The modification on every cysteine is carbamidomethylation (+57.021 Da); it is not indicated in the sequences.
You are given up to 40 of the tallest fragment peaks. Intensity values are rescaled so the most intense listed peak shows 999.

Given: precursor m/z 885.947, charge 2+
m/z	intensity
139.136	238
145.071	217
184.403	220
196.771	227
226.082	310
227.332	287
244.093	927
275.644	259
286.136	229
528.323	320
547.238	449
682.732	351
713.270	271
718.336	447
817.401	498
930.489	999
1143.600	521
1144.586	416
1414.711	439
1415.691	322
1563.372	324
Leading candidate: ENIGDVNVIVNDDLNK
Confidence: highly likely
Elemental formula: C74H123N21O29 | Theoretical neutral mass: 1769.8796 Da | Matched intensity: 50% | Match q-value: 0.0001 | Protein's organism: Trichoplusia ni
Peak annotations:
139.136	238	unknown
145.071	217	unknown
184.403	220	unknown
196.771	227	unknown
226.082	310	b2-H2O
227.332	287	unknown
244.093	927	b2
275.644	259	unknown
286.136	229	unknown
528.323	320	unknown
547.238	449	unknown
682.732	351	unknown
713.270	271	unknown
718.336	447	y6
817.401	498	y7
930.489	999	y8
1143.600	521	y10
1144.586	416	unknown
1414.711	439	y13
1415.691	322	unknown
1563.372	324	unknown

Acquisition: Species in the dataset: Spodoptera frugiperda and Trichoplusia ni. Sample conditions: strain: High Five; material: cells; extract: tryptic peptides, high pH reversed-phase prefractionated; method: MaxQuant Andromeda peak list, HCD FTMS. Proteolytic enzyme: trypsin. Multiply charged fragments may be listed at their singly charged m/z, since the data were charge-deconvoluted.